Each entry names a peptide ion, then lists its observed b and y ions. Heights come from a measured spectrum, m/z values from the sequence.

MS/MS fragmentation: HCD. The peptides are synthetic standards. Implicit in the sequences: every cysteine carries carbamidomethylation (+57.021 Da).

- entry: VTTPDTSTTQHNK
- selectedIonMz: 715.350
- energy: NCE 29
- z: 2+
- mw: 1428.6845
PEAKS
201.123 : 8 "b_2", 261.156 : 7 "y_2", 302.171 : 1 "b_3", 398.215 : 7 "y_3", 458.728 : 5 "y_8++", 516.241 : 3 "y_9++", 526.273 : 2 "y_4", 564.768 : 100 "y_10++",
615.298 : 45 "b_6", 627.321 : 5 "y_5", 665.815 : 6 "y_12++", 728.369 : 3 "y_6", 815.401 : 9 "y_7", 916.448 : 12 "y_8", 1031.475 : 7 "y_9", 1128.528 : 59 "y_10",
1229.576 : 10 "y_11"

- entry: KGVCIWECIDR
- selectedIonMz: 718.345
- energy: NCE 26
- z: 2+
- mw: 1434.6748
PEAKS
175.119 : 55 "y_1", 186.124 : 10 "b_2", 285.192 : 30 "b_3", 290.146 : 9 "y_2", 403.230 : 4 "y_3", 445.223 : 19 "b_4", 558.307 : 40 "b_5", 563.261 : 33 "y_4",
576.252 : 7 "y_8++", 625.786 : 3 "y_9++", 654.297 : 4 "y_10++", 692.303 : 36 "y_5", 744.386 : 16 "b_6", 873.429 : 18 "b_7", 878.383 : 100 "y_6", 991.467 : 42 "y_7",
1033.459 : 4 "b_8", 1146.543 : 6 "b_9", 1151.497 : 56 "y_8", 1250.566 : 15 "y_9", 1261.570 : 35 "b_10", 1307.587 : 76 "y_10"

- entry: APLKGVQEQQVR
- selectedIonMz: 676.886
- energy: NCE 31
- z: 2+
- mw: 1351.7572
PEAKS
169.097 : 24 "b_2", 175.119 : 9 "y_1", 274.187 : 2 "y_2", 282.181 : 12 "b_3", 402.246 : 2 "y_3", 410.276 : 10 "b_4", 467.298 : 4 "b_5", 530.305 : 6 "y_4",
536.299 : 46 "y_9++", 566.366 : 6 "b_6", 592.841 : 10 "y_10++", 641.367 : 39 "y_11++", 659.347 : 12 "y_5", 694.425 : 2 "b_7", 787.406 : 24 "y_6", 823.467 : 2 "b_8",
886.474 : 13 "y_7", 943.496 : 100 "y_8", 1071.591 : 26 "y_9", 1178.653 : 2 "b_11", 1184.675 : 17 "y_10"

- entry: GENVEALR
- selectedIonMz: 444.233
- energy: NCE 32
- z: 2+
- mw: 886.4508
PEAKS
175.119 : 46 "y_1", 187.071 : 39 "b_2", 288.203 : 13 "y_2", 294.179 : 2 "y_5++", 301.114 : 23 "b_3", 359.240 : 46 "y_3", 400.183 : 3 "b_4", 488.283 : 100 "y_4",
587.351 : 38 "y_5", 701.394 : 67 "y_6"

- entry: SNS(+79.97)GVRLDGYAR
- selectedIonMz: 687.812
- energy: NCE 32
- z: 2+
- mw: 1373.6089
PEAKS
175.119 : 45 "y_1", 202.082 : 5 "b_2", 246.156 : 4 "y_2", 425.730 : 12 "y_7++", 466.241 : 100 "y_4", 475.264 : 4 "y_8++", 503.775 : 85 "y_9++", 581.268 : 15 "y_5",
587.274 : 7 "y_10++", 694.352 : 22 "y_6", 909.383 : 12 "b_8", 1129.467 : 3 "b_10"